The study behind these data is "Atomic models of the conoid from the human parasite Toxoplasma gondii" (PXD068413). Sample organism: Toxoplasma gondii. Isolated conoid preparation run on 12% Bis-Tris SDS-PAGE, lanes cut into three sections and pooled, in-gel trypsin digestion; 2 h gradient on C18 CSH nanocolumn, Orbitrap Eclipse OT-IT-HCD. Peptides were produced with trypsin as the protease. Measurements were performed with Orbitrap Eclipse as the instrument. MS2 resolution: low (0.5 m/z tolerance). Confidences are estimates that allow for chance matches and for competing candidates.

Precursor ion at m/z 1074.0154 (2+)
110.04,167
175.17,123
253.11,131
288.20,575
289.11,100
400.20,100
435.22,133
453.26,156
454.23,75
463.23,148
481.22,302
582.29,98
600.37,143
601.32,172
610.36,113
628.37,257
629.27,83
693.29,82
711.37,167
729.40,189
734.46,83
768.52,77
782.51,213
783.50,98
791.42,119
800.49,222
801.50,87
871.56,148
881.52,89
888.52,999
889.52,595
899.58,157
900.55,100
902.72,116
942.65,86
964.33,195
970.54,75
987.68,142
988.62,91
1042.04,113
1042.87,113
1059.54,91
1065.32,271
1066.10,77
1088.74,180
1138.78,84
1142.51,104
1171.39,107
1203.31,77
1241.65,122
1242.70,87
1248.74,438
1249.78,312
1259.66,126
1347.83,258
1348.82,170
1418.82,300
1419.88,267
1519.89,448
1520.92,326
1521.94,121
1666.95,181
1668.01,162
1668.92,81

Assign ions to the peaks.
y1 (175.17), y2 (288.20), y6 (734.46), y7 (791.42), y8 (888.52), y9 (987.68), y10 (1088.74), y11 (1248.74), y12 (1347.83), y13 (1418.82), y14 (1519.89), y15 (1666.95), y16²⁺ (902.72), b4 (481.22), b5 (628.37), b6 (729.40), b7 (800.49), b8 (899.58), b9 (1059.54), b11 (1259.66), y9-NH3 (970.54), b4-H2O (463.23), b5-H2O (610.36), b6-H2O (711.37), b7-H2O (782.51), b8-H2O (881.52), b10-H2O (1142.51), b11-H2O (1241.65), a4 (453.26), a5 (600.37), a8 or y8-NH3 (871.56), precursor-H2O²⁺ (1065.32), imm. H (110.04), b5 isotope (629.27), b7-H2O isotope (783.50), b7 isotope (801.50), y8 isotope (889.52), b8 isotope (900.55), y9 isotope (988.62), b11-H2O isotope (1242.70), y11 isotope (1249.78), y12 isotope (1348.82), y13 isotope (1419.88), y14 isotope (1520.92), y15 isotope (1668.01)

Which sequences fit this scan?
  EVDHFTAVC(cam)TVPGPAYDLR	almost certain

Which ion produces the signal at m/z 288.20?
m/z 288.20 is due to y2, that is, the last 2 residues (LR), charge 1+.

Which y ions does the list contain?
y1, y2, y6, y7, y8, y9, y10, y11, y12, y13, y14, y15 and y16.